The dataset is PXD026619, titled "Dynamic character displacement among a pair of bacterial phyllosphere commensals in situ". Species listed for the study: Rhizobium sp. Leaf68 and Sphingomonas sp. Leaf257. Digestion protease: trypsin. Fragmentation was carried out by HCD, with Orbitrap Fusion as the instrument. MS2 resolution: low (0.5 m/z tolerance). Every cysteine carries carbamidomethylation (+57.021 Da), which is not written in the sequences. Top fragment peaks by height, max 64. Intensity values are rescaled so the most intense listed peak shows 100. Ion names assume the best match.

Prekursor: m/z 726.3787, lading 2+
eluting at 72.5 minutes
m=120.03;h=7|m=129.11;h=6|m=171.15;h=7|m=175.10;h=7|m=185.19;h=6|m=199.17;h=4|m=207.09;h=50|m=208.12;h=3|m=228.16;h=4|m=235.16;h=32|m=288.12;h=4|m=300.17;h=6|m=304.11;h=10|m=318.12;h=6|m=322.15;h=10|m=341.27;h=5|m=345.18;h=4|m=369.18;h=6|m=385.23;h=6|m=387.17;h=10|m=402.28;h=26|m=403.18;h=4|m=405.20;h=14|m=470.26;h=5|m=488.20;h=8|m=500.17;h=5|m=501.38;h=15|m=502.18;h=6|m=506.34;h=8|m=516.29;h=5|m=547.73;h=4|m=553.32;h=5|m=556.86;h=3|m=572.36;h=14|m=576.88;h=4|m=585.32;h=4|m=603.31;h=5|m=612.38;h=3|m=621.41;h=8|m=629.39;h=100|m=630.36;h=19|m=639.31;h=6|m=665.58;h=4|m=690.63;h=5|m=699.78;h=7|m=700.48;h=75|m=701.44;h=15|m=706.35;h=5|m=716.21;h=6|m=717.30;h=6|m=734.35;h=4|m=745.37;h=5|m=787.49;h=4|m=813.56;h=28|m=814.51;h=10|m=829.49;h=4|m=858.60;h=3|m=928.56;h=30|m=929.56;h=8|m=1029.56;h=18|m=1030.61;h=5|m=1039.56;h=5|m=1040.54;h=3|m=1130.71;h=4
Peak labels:
* 175.10 = y1
* 288.12 = y2
* 345.18 = y3
* 402.28 = y4
* 501.38 = y5
* 572.36 = y6
* 629.39 = y7
* 700.48 = y8
* 813.56 = y9
* 928.56 = y10
* 1029.56 = y11
* 1130.71 = y12
* 235.16 = b2
* 322.15 = b3
* 639.31 = b6
* 385.23 = y4-NH3
* 612.38 = y7-NH3
* 304.11 = b3-H2O
* 405.20 = b4-H2O
* 621.41 = b6-H2O
* 734.35 = b7-H2O
* 207.09 = a2
* 120.03 = imm. F
* 403.18 = y4 isotope
* 630.36 = y7 isotope
* 701.44 = y8 isotope
* 814.51 = y9 isotope
* 929.56 = y10 isotope
* 1030.61 = y11 isotope
Rank 1: SFSTTDLAGAVGGIR, 99%
PTMs: none
Chemical formula: C62H102N18O22
Monoisotopic mass: 1450.7416 Da
Explained intensity: 75%
Backbone bonds with an ion: 13 of 14
Source protein: Shikimate 5-dehydrogenase (N4G62_16025, A0ABU5LUD4)
Protein positions: 44-58
Measured neutral mass: 1450.743 Da
Order taken from the database: S1-F2